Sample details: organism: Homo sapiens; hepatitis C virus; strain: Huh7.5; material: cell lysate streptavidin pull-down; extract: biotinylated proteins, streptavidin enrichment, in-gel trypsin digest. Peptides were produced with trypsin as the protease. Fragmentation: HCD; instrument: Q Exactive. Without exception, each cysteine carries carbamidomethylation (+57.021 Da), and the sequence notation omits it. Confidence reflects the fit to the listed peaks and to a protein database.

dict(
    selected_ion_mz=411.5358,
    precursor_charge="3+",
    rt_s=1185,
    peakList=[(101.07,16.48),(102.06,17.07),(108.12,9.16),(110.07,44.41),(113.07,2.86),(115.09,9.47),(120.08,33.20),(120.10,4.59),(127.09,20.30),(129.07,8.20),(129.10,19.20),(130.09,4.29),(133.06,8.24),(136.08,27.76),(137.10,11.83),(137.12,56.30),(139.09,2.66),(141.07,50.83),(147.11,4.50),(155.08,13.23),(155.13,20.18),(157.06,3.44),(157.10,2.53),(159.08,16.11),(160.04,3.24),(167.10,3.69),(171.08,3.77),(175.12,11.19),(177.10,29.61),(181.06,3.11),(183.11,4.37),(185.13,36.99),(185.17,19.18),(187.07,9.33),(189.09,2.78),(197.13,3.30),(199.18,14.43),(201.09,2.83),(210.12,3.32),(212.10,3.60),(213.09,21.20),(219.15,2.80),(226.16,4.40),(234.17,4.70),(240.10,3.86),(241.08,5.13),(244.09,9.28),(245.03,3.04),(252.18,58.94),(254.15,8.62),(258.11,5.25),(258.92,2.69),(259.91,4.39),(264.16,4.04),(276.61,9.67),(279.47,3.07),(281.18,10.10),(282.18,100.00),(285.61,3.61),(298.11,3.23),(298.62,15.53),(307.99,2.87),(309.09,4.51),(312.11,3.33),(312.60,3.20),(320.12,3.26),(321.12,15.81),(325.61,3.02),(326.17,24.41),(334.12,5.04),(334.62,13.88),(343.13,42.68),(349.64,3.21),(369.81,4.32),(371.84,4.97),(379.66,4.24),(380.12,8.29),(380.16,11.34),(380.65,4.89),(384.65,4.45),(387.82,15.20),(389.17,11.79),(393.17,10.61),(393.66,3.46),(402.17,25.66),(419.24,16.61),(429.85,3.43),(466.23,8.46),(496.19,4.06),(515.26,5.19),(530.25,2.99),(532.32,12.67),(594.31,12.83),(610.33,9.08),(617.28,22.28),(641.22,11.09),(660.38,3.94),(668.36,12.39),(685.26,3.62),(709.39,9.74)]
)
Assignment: ADQEEQIHPR(+10.01) (prob. 0.99)
Mods: a heavy SILAC label on R10 | Chemical formula: C44[13C]6H79N13[15N]4O19 | Precursor error: +2.8 ppm | Intensity explained: 23% | Bond coverage: 6 of 9 | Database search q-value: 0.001 | Neutral mass: 1231.586 Da | Order not shown by the fragments: A1-D2, Q3-E5
Peaks accounted for:
101.07 → immonium Q
102.06 → immonium E
110.07 → immonium H
159.08 → a2
185.13 → y1
187.07 → b2
210.12 → y3^2+
282.18 → y2
419.24 → y3
515.26 → y8-17^2+
532.32 → y4
660.38 → y5